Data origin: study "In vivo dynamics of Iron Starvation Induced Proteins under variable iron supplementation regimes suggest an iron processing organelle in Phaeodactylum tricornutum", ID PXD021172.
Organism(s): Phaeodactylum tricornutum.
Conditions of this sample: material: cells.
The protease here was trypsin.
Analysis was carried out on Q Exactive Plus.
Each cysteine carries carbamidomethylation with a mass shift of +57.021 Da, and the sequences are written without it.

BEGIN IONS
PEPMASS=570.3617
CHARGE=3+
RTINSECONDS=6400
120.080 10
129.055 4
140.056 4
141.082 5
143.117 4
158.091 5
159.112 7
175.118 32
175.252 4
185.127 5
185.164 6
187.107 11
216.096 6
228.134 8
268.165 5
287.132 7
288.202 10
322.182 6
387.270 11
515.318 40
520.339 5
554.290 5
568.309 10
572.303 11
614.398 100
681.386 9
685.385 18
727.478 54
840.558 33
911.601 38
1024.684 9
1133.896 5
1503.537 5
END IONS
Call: VSVASQLLALLVQVLR 0.99
Calculated mass: 1708.0611 Da
Explained intensity: 76%
Cleavages seen: 10 of 15
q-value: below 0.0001
Protein's organism: Phaeodactylum tricornutum
Neutral mass: 1708.063 Da
Stretches of unproven order: V1-S2, V3-Q6, V12-Q13
Labelled peaks:
- y(1)-NH3, 158.09
- a(2), 159.11
- y(1), 175.12
- internal LA, 185.13
- b(2), 187.11
- internal SQ, 216.10
- internal VQ, 228.13
- b(3)-H2O, 268.17
- internal ASQ, 287.13
- y(2), 288.20
- y(3), 387.27
- b(6)-H2O, 554.29
- b(6), 572.30
- y(5), 614.40
- b(7), 685.39
- y(6), 727.48
- y(7), 840.56
- y(8), 911.60
- y(9), 1024.68